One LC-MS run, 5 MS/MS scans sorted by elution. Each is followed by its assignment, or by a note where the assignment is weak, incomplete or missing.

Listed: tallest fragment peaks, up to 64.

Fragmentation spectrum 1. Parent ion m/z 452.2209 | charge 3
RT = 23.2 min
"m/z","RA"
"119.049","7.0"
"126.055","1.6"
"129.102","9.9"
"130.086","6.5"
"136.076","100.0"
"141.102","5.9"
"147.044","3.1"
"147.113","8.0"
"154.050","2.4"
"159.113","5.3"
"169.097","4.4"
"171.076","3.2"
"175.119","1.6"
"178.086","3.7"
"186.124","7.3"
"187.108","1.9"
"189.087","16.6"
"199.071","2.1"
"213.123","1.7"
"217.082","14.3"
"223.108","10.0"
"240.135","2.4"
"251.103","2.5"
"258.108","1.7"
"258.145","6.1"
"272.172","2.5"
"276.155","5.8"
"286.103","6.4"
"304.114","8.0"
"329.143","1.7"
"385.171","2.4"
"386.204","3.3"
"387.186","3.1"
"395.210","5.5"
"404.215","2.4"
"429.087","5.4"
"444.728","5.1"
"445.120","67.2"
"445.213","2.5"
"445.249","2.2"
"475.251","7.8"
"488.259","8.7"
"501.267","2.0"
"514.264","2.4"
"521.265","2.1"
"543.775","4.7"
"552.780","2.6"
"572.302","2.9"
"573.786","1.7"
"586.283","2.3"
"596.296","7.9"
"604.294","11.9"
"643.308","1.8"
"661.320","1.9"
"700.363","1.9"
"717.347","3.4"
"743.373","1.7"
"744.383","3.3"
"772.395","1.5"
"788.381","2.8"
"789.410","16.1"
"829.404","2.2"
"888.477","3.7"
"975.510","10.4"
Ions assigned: y1 +K = 147.113; y2 +E = 276.155; y3 +Q = 404.215; y4 +A = 475.251; y5 +E = 604.294; y6 +K(+57.02) = 789.410; y6++ = 395.210; y7 +V = 888.477; y8 +S = 975.510; y8++ = 488.259; y9++ +E = 552.780; y10++ +S = 596.296; b2 +YS = 251.103; y1-H2O = 129.102; y1-NH3 = 130.086; y2-H2O = 258.145; y3-H2O = 386.204; y3-NH3 = 387.186; y5-H2O = 586.283; y9-H2O++ = 543.775; a2 = 223.108; internal SV-CO = 159.113; internal SV-H2O = 169.097; internal SV = 187.108; internal SE-CO = 189.087; internal SE-H2O = 199.071; internal SE = 217.082; internal QE = 258.108; internal SES-H2O = 286.103; internal SES = 304.114; internal EAQ = 329.143; internal ESVK(+57.02) = 501.267; internal K(+57.02)EAQ = 514.264; imm. Y = 136.076
Shortlist:
1. YSESVK(+57.02)EAQEK, 75%
Precursor neutral mass: 1353.641 Da

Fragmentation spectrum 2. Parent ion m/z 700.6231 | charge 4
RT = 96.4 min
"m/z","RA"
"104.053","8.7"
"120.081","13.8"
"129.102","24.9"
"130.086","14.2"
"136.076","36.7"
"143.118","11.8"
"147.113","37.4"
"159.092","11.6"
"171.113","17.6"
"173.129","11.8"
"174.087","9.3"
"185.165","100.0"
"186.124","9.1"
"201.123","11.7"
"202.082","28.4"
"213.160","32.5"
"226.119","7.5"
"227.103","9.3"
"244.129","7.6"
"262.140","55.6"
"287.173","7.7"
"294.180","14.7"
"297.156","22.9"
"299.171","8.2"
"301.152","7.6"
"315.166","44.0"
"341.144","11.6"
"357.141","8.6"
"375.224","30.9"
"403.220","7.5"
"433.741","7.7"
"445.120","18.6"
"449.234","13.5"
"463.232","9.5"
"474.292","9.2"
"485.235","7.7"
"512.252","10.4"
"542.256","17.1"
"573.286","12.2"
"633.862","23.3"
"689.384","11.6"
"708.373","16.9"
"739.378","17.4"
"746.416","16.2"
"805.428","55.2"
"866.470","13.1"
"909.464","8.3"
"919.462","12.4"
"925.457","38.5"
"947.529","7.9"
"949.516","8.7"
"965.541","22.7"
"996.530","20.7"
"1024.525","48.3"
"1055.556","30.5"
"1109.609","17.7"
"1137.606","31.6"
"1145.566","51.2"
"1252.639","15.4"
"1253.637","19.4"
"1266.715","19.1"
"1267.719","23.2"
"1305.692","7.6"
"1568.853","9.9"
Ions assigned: y1 +K = 147.113; y2 +F = 294.180; y6 = 708.373; y7 +P = 805.428; y7++ = 403.220; y8 +N = 919.462; y10 +PE = 1145.566; y10++ = 573.286; y14 = 1568.853; y17++ +GSK(+57.02) = 949.516; y19++ +PD = 1055.556; b2 +LV = 213.160; y1-H2O = 129.102; y1-NH3 = 130.086; y5-H2O++ = 297.156; a2 = 185.165; internal VNS = 301.152; internal NSL = 315.166; internal PEN = 341.144; internal PDGS = 357.141; internal PPSMV = 512.252; internal PDGSK(+57.02) = 542.256; imm. M = 104.053; imm. F = 120.081; imm. Y = 136.076
Shortlist:
1. LVNSLYPDGSK(+57.02)PVKVPENPPSMVFK, 35%
Precursor neutral mass: 2798.463 Da

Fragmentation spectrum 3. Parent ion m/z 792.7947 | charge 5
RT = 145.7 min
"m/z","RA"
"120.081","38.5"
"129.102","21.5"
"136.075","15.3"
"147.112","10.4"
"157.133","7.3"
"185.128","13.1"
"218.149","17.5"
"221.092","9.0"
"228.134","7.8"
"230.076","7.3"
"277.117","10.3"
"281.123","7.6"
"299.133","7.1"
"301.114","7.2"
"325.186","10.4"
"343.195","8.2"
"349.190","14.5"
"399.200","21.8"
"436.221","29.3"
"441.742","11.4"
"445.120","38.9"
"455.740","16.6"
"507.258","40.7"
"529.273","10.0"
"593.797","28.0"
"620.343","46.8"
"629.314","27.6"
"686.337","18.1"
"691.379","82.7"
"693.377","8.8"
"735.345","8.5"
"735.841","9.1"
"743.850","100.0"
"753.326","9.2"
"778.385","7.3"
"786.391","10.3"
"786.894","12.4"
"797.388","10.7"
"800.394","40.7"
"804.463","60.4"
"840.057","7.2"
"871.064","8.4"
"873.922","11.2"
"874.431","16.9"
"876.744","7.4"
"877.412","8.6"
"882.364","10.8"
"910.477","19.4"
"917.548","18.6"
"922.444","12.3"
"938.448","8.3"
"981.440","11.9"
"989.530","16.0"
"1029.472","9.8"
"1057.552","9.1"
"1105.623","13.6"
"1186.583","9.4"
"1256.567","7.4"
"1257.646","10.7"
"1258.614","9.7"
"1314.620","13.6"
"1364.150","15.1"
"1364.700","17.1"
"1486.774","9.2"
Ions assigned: no ion series assigned
Shortlist: none found
Precursor neutral mass: 3958.937 Da

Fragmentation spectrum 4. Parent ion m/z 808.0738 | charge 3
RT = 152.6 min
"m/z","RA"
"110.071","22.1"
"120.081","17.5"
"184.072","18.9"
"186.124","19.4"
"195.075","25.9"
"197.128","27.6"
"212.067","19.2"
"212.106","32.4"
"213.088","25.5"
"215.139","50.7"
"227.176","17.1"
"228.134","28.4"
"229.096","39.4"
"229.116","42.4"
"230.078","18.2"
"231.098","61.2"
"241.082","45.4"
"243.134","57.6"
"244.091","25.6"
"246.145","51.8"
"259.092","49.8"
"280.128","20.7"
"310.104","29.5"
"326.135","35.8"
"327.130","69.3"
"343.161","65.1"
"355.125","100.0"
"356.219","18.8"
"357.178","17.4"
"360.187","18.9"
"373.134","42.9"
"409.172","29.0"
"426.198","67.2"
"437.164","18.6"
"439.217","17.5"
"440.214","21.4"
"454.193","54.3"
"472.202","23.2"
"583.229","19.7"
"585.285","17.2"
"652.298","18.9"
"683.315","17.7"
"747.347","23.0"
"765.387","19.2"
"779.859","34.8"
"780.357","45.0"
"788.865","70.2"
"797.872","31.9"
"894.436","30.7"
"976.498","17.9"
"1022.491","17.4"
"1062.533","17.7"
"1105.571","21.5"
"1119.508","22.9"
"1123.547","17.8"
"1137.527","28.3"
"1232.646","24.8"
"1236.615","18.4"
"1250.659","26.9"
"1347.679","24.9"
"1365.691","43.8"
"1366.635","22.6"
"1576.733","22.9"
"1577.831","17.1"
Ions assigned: y2 +NL = 246.145; y3 +N = 360.187; b2 +EE = 259.092; b3 +N = 373.134; b4 +V = 472.202; b9 = 1137.527; b11++ +LD = 683.315; b12++ +Q = 747.347; b13++ +T = 797.872; y2-H2O = 228.134; y2-NH3 = 229.116; y3-NH3 = 343.161; y5-NH3 = 585.285; b2-H2O = 241.082; b3-H2O = 355.125; b4-H2O = 454.193; b5-H2O = 583.229; b9-H2O = 1119.508; b13-H2O = 1576.733; b13-H2O++ = 788.865; a2 = 231.098; internal TL-H2O = 197.128; internal TL = 215.139; internal LL = 227.176; internal EI = 243.134; internal EN = 244.091; internal LLE = 356.219; internal LDQ = 357.178; imm. H = 110.071
Shortlist:
1. EENVEIH(+57.02)QTLDQTLLELNNL, 35%
Precursor neutral mass: 2421.200 Da

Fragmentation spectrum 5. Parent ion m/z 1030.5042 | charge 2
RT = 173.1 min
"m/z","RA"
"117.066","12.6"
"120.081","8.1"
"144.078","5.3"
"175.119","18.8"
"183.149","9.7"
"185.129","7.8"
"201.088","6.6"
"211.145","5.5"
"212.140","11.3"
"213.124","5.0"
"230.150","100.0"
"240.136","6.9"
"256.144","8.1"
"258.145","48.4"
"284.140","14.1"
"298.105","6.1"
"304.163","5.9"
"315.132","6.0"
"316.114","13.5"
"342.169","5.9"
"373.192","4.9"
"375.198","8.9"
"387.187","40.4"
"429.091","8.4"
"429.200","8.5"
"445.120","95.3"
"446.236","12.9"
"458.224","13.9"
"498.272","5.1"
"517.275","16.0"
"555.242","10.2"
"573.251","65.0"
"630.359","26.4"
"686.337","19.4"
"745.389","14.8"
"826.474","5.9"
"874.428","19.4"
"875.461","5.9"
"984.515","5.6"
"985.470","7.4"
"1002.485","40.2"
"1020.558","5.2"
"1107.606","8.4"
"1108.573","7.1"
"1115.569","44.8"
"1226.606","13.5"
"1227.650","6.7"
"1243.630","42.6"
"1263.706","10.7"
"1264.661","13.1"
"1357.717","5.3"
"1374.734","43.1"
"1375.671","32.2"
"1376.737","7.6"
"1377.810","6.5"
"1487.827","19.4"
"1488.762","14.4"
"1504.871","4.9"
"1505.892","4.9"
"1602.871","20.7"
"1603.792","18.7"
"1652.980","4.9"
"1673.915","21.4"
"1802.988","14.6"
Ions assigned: y1 +R = 175.119; y2 +E = 304.163; y3 +A = 375.198; y4 +A = 446.236; y5 +A = 517.275; y6 +L = 630.359; y7 +D = 745.389; y8 +E = 874.428; y9 +Q = 1002.485; y10 +L = 1115.569; y11 +Q = 1243.630; b2 +(+57.02)-SL = 258.145; b3 +E = 387.187; b4 +A = 458.224; b5 +D = 573.251; b6 +L = 686.337; y11-NH3 = 1226.606; b2-H2O = 240.136; b5-H2O = 555.242; a1 = 117.066; a2 = 230.150; internal LA = 185.129; internal EA = 201.088; internal EAD-H2O = 298.105; internal EAD = 316.114; internal LMQ = 373.192; internal LEAD = 429.200
Shortlist:
1. (+57.02)-SLEADLMQLQEDLAAAER, 75%
Precursor neutral mass: 2058.994 Da

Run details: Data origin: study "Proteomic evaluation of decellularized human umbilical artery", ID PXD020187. The sample was sourced from Homo sapiens. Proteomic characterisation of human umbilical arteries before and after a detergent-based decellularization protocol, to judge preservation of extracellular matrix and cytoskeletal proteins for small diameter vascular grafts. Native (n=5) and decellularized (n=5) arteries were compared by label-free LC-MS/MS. The sample: material: umbilical artery; treatment: native (not decellularized). The sample was digested using trypsin. Mass spectrometer LTQ, fragmentation HCD.